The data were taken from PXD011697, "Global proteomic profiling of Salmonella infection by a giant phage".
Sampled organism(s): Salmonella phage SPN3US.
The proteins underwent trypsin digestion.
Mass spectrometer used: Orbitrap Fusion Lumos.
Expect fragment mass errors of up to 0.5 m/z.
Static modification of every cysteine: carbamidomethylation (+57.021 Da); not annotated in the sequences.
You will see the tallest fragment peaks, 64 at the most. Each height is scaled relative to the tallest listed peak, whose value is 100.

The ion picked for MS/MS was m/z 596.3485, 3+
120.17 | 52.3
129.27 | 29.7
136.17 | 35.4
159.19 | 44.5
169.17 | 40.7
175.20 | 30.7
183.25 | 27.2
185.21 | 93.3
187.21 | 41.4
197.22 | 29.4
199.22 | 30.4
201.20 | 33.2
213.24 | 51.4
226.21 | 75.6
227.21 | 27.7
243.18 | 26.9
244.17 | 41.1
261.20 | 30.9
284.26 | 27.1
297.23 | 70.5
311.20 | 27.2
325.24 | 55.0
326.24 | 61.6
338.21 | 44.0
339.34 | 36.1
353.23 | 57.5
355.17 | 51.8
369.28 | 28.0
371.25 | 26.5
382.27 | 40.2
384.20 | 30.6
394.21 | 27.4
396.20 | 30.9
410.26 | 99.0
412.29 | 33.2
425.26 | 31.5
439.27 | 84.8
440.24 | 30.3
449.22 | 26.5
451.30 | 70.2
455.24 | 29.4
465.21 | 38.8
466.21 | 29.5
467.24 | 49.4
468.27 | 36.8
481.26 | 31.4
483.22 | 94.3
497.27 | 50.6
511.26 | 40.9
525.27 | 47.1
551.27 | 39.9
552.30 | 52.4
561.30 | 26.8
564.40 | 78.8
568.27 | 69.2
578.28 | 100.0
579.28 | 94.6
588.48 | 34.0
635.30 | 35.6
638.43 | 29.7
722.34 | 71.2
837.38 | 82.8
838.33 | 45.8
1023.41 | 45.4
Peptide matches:
1. VLPVELISVDSALIYR, 0.99
Modifications: none
Formula: C83H139N19O24
Calculated mass: 1786.0240 Da
Error: -0.2 ppm
Intensity explained: 23%
Bonds covered: 9 of 15
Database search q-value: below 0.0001
Order taken from the database: V1-L2, P3-I7, S8-V9
Annotated peaks:
120.17 | 52.3 n/a
129.27 | 29.7 n/a
136.17 | 35.4 imm(Y)
159.19 | 44.5 n/a
169.17 | 40.7 n/a
175.20 | 30.7 y1
183.25 | 27.2 n/a
185.21 | 93.3 a2
187.21 | 41.4 n/a
197.22 | 29.4 n/a
199.22 | 30.4 n/a
201.20 | 33.2 n/a
213.24 | 51.4 b2
226.21 | 75.6 n/a
227.21 | 27.7 n/a
243.18 | 26.9 n/a
244.17 | 41.1 n/a
261.20 | 30.9 n/a
284.26 | 27.1 n/a
297.23 | 70.5 n/a
311.20 | 27.2 n/a
325.24 | 55.0 n/a
326.24 | 61.6 n/a
338.21 | 44.0 y2
339.34 | 36.1 n/a
353.23 | 57.5 n/a
355.17 | 51.8 n/a
369.28 | 28.0 n/a
371.25 | 26.5 n/a
382.27 | 40.2 n/a
384.20 | 30.6 n/a
394.21 | 27.4 n/a
396.20 | 30.9 n/a
410.26 | 99.0 n/a
412.29 | 33.2 n/a
425.26 | 31.5 n/a
439.27 | 84.8 n/a
440.24 | 30.3 n/a
449.22 | 26.5 n/a
451.30 | 70.2 y3
455.24 | 29.4 n/a
465.21 | 38.8 n/a
466.21 | 29.5 n/a
467.24 | 49.4 n/a
468.27 | 36.8 n/a
481.26 | 31.4 n/a
483.22 | 94.3 n/a
497.27 | 50.6 n/a
511.26 | 40.9 n/a
525.27 | 47.1 n/a
551.27 | 39.9 n/a
552.30 | 52.4 n/a
561.30 | 26.8 n/a
564.40 | 78.8 y4
568.27 | 69.2 n/a
578.28 | 100.0 n/a
579.28 | 94.6 n/a
588.48 | 34.0 n/a
635.30 | 35.6 y5
638.43 | 29.7 n/a
722.34 | 71.2 y6
837.38 | 82.8 y7
838.33 | 45.8 y7 13C
1023.41 | 45.4 y9